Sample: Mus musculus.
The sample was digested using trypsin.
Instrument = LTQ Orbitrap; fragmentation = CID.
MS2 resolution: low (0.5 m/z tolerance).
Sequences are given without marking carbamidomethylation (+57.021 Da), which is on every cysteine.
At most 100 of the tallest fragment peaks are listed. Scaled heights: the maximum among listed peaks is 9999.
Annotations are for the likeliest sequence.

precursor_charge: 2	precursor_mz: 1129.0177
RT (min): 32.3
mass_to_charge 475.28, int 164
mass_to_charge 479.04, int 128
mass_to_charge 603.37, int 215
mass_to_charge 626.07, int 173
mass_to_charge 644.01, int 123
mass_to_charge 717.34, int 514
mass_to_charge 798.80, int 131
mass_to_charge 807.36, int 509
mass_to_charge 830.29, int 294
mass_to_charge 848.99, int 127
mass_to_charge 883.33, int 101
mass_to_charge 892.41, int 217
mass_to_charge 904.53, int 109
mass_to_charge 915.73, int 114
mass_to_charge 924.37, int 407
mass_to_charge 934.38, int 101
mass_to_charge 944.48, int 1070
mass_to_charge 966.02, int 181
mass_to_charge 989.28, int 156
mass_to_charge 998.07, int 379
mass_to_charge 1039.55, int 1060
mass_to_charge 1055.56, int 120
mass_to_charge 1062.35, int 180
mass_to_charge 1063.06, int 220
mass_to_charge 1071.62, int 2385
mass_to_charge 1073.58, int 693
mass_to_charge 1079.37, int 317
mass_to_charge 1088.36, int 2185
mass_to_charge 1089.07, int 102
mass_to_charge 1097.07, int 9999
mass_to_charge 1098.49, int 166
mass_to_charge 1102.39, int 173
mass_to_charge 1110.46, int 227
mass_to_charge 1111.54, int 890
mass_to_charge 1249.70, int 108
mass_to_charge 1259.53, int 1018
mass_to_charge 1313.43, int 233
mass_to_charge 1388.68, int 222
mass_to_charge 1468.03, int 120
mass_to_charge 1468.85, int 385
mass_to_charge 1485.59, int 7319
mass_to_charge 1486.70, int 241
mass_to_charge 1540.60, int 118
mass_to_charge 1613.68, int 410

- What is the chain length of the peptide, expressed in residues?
  Length: 18 residues.

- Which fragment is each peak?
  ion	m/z
y12	1485.59
y17^2	1071.62
y8	944.48
y10	1259.53
y9	1073.58
y6	717.34
y13^2	807.36
y13	1613.68
y15^2	924.37
y16^2	998.07
y7	830.29
y12 13C	1486.70
b10	1313.43
y11	1388.68
y5	603.37
b12	1540.60

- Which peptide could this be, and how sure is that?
  DFFSM(+15.99)KPEWENLNQSNVR
Confidence in the match: secure

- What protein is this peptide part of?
  Solute carrier family 12 member 5 (Slc12a5, Q91V14), residues 1053 to 1070.

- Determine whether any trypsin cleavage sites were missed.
  None were missed.

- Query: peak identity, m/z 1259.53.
  The ion at m/z 1259.53 is y10, corresponding to the last 10 residues (WENLNQSNVR), charge 1+.